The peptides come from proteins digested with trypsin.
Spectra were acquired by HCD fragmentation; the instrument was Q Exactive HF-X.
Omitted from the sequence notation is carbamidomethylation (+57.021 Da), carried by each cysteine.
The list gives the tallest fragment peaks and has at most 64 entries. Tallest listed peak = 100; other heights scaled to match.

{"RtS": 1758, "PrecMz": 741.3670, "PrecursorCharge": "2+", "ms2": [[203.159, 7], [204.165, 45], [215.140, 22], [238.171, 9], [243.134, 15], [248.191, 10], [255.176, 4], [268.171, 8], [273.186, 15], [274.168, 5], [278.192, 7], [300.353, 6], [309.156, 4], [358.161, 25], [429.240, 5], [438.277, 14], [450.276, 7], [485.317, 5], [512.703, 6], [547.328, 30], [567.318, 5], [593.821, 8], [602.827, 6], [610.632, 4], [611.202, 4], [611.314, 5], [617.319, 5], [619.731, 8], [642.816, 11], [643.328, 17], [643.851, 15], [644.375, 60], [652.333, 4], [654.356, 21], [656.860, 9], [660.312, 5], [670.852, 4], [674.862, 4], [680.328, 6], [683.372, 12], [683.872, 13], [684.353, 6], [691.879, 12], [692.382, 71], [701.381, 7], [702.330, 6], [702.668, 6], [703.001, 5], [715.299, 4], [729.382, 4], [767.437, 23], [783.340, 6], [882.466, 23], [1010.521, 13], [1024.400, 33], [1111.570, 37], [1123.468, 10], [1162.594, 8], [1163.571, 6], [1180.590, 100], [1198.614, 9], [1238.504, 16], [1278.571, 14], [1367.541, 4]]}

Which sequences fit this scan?
#1 AK(+4)S(ph)TQDLSEGISR(+6) 95%

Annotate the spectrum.
268.17 [y2]; 438.28 [y4]; 567.32 [y5]; 654.36 [y6]; 767.44 [y7]; 882.47 [y8]; 1010.52 [y9]; 1111.57 [y10]; 1278.57 [y11]; 204.17 [b2]; 715.30 [b6]; 1180.59 [y11-H3PO4]; 656.86 [y12-H3PO4(2+)]; 273.19 [b3-H3PO4]; 617.32 [b6-H3PO4]; 692.38 [p-H3PO4(2+)]